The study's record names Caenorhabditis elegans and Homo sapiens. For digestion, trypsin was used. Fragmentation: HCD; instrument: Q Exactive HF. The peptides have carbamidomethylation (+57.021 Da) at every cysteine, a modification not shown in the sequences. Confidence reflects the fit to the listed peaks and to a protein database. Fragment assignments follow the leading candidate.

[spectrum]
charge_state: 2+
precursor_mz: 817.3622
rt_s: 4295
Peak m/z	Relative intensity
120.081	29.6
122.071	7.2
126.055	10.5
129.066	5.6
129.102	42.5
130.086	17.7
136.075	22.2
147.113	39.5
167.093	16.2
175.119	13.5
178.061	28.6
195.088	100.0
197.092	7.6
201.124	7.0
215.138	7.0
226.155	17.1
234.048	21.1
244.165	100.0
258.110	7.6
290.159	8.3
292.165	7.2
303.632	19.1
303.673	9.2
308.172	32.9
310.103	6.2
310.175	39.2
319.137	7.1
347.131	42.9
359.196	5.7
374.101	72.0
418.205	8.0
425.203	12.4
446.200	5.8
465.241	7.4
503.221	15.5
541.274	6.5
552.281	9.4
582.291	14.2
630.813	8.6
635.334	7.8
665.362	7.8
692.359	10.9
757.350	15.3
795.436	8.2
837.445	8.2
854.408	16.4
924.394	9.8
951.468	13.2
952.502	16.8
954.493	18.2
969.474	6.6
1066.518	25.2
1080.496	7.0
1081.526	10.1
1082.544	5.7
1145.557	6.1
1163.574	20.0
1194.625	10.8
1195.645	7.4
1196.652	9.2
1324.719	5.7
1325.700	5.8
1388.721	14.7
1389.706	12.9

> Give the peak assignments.
ion	m/z
y1 +K	147.113
y2 +Y	310.175
y3 +D	425.203
y5 +PI	635.334
y6 +G	692.359
y9 +GGY	969.474
y10 +P	1066.518
y11 +P	1163.574
y11(2+)	582.291
y12(2+) +P	630.813
b3 +[-17.0265]-QDM[+15.9949]	374.101
y1-H2O	129.102
y1-NH3	130.086
y2-H2O	292.165
y9-H2O	951.468
y11-H2O	1145.557
b3-CH4SO	310.103
Imm-Y	136.075

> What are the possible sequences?
[-17.0265]-QDM[+15.9949]PPPGGYGPIDYK, 99%
Looks chimeric with: GHLESSLLSHLVDPK, 2+, precursor 816.44. Ions: b2 195.088, y2 244.165, b3 308.172, y7 795.436, b8 837.445, b13 1388.721